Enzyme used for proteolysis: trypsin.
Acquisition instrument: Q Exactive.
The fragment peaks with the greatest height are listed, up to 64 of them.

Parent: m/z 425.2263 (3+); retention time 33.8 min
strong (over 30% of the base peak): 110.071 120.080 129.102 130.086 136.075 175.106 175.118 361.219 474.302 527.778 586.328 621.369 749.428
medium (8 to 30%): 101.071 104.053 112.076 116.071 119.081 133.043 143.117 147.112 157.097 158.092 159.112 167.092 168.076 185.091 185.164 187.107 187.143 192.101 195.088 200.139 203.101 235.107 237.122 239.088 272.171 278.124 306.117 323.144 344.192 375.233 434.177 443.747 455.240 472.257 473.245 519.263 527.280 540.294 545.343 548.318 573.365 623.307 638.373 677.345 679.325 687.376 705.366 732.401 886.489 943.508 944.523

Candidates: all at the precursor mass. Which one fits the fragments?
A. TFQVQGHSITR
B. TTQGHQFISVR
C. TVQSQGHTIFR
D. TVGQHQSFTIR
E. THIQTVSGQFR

B, sequence TTQGHQFISVR. The matched b and y ions number 1 for A, 10 for B, 2 for C, 1 for D and 1 for E.

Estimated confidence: 99%
Ion assignments:
imm(Q): 101.071
imm(H): 110.071
imm(F): 120.080
y1-NH3: 158.092
internal-SV-CO: 159.112
internal-GH-CO: 167.092
a2: 175.106
y1: 175.118
b2-H2O: 185.091
internal-SV: 187.107
internal-GH: 195.088
b2: 203.101
internal-QGH: 323.144
y3-NH3: 344.192
y3: 361.219
y7 2+: 443.747
y8 2+: 472.257
y4: 474.302
y9-H2O 2+: 527.280
y9-NH3 2+: 527.778
y5: 621.369
y6-NH3: 732.401
y6: 749.428
y7: 886.489
y8: 943.508